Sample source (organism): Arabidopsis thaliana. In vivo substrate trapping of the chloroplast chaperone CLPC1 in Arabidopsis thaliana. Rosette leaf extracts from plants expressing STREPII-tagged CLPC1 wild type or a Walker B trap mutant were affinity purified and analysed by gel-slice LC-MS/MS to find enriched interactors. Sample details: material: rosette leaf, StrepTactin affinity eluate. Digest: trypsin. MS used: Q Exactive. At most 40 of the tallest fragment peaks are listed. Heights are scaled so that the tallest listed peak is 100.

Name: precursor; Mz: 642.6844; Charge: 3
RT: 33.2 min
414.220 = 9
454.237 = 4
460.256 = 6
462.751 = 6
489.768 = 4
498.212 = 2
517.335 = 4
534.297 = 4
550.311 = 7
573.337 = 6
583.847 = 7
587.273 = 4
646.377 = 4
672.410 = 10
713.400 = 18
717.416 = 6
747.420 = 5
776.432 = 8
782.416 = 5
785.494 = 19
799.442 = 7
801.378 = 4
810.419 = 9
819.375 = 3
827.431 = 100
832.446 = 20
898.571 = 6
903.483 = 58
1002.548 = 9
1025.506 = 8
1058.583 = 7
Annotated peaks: 517.34 [y5], 646.38 [y6], 717.42 [y7], 832.45 [y8], 903.48 [y9], 1002.55 [y10], 550.31 [y11^2], 713.40 [b6], 827.43 [b7], 414.22 [b7^2], 462.75 [b8^2], 810.42 [b7-NH3], 454.24 [b8-NH3^2], 799.44 [a7]
Candidates:
- LRLNSENPVADAESIVAK	fairly confident
Modified residues: none | Formula: C82H140N24O29 | Mass error: +5.0 ppm | Backbone bonds with an ion: 8 of 17 | Precursor neutral mass: 1925.031 Da
Likely co-fragmented peptide: MGPTILVLSPTR/2 at m/z 642.87, with 460.26 [y4], 573.34 [y5], 672.41 [y6], 785.49 [y7], 898.57 [y8]